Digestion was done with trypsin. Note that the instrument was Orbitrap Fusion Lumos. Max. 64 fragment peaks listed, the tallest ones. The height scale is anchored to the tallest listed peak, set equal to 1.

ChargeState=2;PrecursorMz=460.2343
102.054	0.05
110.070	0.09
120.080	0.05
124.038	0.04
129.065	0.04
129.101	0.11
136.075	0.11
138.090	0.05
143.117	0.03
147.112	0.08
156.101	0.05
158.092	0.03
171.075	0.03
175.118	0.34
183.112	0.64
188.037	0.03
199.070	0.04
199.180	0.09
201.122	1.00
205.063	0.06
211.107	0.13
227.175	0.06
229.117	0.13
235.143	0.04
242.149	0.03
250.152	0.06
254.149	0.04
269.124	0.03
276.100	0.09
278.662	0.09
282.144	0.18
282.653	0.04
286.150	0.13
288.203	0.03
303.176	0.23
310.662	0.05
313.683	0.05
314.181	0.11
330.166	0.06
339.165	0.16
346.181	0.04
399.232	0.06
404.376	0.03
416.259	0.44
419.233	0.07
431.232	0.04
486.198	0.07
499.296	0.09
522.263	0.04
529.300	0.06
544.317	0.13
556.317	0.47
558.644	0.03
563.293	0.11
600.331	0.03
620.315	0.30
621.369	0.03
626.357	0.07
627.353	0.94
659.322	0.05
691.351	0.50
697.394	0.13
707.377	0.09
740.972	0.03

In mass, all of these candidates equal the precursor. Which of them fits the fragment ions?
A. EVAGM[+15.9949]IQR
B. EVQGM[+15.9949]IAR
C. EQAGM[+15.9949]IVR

Final answer: A, EVAGM[+15.9949]IQR. Tally of matched b and y ions: 9 for A, 5 for B and 1 for C.

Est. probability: 0.99
Interpreted peaks: 175.118 = y1 +R, 303.176 = y2 +Q, 416.259 = y3 +I, 563.293 = y4 +M[+15.9949], 620.315 = y5 +G, 310.662 = y5++, 691.351 = y6 +A, 346.181 = y6++, 229.117 = b2 +EV, 158.092 = y1-NH3, 286.150 = y2-NH3, 399.232 = y3-NH3, 499.296 = y4-CH4SO, 556.317 = y5-CH4SO, 278.662 = y5-CH4SO++, 627.353 = y6-CH4SO, 314.181 = y6-CH4SO++, 211.107 = b2-H2O, 282.144 = b3-H2O, 339.165 = b4-H2O, 486.198 = b5-H2O, 102.054 = a1, 201.122 = a2, 129.065 = internal AG, 205.063 = internal GM[+15.9949], 242.149 = internal IQ, 276.100 = internal AGM[+15.9949]